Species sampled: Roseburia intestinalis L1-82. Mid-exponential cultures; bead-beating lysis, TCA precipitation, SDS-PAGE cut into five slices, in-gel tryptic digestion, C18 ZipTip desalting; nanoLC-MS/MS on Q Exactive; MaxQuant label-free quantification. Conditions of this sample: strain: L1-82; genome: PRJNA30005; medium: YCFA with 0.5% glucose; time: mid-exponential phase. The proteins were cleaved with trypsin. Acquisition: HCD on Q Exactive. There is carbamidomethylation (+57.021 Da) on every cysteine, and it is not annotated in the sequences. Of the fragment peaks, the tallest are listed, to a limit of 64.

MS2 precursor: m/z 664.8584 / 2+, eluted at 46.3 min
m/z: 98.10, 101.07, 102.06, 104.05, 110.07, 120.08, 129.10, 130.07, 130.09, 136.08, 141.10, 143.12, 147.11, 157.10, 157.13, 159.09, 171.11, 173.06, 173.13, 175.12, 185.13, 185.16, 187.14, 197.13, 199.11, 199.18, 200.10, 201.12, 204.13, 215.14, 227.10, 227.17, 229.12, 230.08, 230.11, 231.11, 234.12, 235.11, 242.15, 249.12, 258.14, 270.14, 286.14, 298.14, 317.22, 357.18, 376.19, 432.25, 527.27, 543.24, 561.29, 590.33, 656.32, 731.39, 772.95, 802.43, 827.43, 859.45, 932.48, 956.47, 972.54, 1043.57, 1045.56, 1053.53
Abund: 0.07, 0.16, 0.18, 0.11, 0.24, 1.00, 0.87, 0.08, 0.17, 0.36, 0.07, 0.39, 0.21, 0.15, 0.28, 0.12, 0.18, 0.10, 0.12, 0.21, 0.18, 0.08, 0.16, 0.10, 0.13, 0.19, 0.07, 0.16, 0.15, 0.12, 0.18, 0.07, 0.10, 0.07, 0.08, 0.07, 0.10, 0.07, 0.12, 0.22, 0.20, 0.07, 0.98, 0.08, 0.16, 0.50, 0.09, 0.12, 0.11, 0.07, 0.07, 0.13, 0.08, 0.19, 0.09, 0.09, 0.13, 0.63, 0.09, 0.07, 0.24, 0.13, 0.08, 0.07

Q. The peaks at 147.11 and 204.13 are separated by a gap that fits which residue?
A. A residue mass of 57.02, that of glycine (G), matches the observed gap of 57.02.

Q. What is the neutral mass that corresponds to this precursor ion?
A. Evaluating 2 × (m/z − 1.00728) gives 1327.702 Da.

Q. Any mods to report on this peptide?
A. Negative.

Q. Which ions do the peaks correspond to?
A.
147.11	y1 +K
204.13	y2 +G
317.22	y3 +L
432.25	y4 +D
561.29	y5 +E
731.39	y7 +GL
802.43	y8 +A
859.45	y9 +G
972.54	y10 +I
1043.57	y11 +A
173.06	b2 +DG
286.14	b3 +L
357.18	b4 +A
129.10	y1-H2O
130.09	y1-NH3
258.14	a3
242.15	int. GLA
102.06	imm E

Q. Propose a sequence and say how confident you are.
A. DGLAIGAGLEDLGK
P(correct): 0.99

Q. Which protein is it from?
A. NIF system FeS cluster assembly NifU N-terminal domain-containing protein (RIL182_01791, C7GFG2), residues 132 to 145.

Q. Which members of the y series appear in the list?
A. y1, y2, y3, y4, y5, y7, y8, y9, y10 and y11.